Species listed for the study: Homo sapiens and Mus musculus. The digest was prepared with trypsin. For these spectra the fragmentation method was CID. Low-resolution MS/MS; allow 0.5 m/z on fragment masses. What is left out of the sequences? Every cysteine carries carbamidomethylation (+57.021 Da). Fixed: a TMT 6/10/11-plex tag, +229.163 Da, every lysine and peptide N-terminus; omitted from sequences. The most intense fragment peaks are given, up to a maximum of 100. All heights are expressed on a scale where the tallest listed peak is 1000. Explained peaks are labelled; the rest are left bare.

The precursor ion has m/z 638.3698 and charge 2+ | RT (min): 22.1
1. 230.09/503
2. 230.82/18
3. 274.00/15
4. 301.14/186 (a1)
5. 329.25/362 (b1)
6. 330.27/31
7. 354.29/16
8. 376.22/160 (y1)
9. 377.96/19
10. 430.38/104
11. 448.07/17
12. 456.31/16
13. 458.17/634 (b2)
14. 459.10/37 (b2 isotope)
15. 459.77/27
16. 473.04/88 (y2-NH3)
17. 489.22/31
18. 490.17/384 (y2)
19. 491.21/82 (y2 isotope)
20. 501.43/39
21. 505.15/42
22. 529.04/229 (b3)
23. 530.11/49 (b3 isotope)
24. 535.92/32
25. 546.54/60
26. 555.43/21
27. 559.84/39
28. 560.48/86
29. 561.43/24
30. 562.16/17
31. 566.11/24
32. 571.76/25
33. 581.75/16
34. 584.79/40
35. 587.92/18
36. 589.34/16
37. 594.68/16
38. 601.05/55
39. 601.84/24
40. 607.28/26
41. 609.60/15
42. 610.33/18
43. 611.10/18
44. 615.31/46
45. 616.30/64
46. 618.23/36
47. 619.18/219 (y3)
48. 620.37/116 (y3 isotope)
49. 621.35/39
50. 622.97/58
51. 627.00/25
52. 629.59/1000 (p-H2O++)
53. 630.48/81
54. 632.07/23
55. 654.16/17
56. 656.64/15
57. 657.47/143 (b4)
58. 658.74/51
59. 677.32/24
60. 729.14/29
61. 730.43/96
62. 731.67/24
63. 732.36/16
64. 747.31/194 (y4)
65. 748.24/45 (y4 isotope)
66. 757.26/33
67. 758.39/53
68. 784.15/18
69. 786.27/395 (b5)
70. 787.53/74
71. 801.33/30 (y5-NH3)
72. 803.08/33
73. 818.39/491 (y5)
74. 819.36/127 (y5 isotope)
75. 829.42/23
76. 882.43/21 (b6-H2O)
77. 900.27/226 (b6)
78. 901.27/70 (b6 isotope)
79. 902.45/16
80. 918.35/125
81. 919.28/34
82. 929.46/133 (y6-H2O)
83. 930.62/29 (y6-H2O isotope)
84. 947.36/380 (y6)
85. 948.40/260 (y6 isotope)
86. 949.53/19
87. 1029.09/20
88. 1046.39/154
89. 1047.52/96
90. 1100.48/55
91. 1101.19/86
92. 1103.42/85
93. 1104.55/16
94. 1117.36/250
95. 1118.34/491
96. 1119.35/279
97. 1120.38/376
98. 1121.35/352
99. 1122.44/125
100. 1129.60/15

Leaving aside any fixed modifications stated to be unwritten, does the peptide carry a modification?
No modification to report.

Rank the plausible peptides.
VEAQENK
Confidence: secure, 99%

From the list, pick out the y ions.
y1, y2, y3, y4, y5 and y6.

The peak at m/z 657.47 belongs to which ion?
m/z 657.47, ion b4, the first 4 residues (VEAQ), charge 1+.